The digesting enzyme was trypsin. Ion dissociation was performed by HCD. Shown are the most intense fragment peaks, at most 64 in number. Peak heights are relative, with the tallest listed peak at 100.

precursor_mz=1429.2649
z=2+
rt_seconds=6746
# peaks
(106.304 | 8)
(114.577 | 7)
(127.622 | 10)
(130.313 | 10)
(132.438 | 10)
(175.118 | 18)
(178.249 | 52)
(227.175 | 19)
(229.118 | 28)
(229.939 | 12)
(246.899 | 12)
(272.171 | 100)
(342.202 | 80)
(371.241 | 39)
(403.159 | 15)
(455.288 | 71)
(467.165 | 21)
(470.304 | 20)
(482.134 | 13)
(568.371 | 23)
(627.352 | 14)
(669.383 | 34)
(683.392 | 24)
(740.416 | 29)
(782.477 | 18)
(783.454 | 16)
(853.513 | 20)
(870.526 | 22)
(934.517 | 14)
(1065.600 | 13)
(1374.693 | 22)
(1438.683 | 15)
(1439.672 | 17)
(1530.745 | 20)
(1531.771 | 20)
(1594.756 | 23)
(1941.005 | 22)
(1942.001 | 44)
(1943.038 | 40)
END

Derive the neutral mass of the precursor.
Subtract 1.00728 from the m/z and multiply the result by 2: 2856.515 Da.

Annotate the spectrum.
y1 175.118, y2 272.171, y3 371.241, y4 470.304, y8 934.517, y13 1438.683, y15 1594.756, b2 229.118, b3 342.202, b4 455.288, b5 568.371, b6 683.392, b7 782.477, b8 853.513, int. LL 227.175

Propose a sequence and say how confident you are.
DLLLLDVAPLSLGVGM(ox)QGDM(ox)FGIVVPR, 99%

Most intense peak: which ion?
At m/z 272.171: y2, corresponding to the last 2 residues (PR), charge 1+.

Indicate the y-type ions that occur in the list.
y1, y2, y3, y4, y8, y13 and y15.

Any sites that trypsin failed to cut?
No.